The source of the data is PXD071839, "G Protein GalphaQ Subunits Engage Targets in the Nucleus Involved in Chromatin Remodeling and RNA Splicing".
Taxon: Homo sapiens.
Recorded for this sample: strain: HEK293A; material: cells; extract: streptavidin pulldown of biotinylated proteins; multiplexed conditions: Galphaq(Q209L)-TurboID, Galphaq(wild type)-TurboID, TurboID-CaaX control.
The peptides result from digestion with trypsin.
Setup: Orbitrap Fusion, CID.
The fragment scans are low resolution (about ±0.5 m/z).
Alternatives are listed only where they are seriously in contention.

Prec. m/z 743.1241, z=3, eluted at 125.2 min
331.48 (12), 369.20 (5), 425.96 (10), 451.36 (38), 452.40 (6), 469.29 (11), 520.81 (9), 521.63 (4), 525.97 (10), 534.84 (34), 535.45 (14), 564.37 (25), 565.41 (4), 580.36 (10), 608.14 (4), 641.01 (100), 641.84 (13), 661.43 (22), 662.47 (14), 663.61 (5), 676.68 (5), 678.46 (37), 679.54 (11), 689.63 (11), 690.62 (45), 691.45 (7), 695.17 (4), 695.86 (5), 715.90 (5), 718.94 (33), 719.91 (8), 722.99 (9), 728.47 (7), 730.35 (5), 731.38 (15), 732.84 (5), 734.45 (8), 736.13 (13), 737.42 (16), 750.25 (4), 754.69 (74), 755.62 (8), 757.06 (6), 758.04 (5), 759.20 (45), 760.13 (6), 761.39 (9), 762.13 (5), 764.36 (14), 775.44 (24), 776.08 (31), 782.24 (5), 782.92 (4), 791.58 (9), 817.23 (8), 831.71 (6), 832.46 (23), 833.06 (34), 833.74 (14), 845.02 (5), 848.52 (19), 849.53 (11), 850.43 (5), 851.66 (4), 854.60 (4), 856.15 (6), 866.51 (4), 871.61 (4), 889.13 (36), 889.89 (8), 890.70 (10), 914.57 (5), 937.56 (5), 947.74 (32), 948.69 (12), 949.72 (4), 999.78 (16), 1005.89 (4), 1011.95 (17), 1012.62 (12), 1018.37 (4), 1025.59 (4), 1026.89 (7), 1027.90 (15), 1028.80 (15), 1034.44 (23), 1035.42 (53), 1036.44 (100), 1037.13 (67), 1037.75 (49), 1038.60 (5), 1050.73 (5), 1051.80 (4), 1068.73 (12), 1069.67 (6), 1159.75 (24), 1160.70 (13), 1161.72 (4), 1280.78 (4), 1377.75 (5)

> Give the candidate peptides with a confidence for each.
[+304.2071]-K[+304.2071]ISMPDVGLNLK[+304.2071] (99%)

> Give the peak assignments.
b(6)^2 = 641.01 | b(7)^2 = 690.62 | y(1) = 451.36 | y(3) = 678.46 | b(11)^2 = 889.13 | b(4)^2 = 534.84 | b(8)^2 = 718.94 | y(6) = 947.74 | y(2) = 564.37 | b(9)^2 = 775.44 | y(8) = 1159.75 | b(10)^2 = 832.46 | y(3)-NH3 = 661.43 | y(5) = 848.52 | y(8) M+1 = 1160.70 | b(4) = 1068.73 | y(6) M+1 = 948.69 | b(3)^2 = 469.29 | y(10)^2 = 689.63 | y(5) M+1 = 849.53 | y(3) M+1 = 679.54 | y(8)^2 = 580.36 | b(2)^2 = 425.96 | y(4) = 791.58 | y(1) M+1 = 452.40 | b(4) M+1 = 1069.67 | b(3) = 937.56 | y(10) = 1377.75 | b(4)-H2O = 1050.73 | b(4)-H2O M+1 = 1051.80 | b(6) = 1280.78 | y(2) M+1 = 565.41

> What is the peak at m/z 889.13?
m/z 889.13 is due to b(11)^2, that is, the first 11 residues (KISMPDVGLNL), charge 2+.

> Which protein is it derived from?
Neuroblast differentiation-associated protein AHNAK (AHNAK, Q09666), residues 1578 to 1589.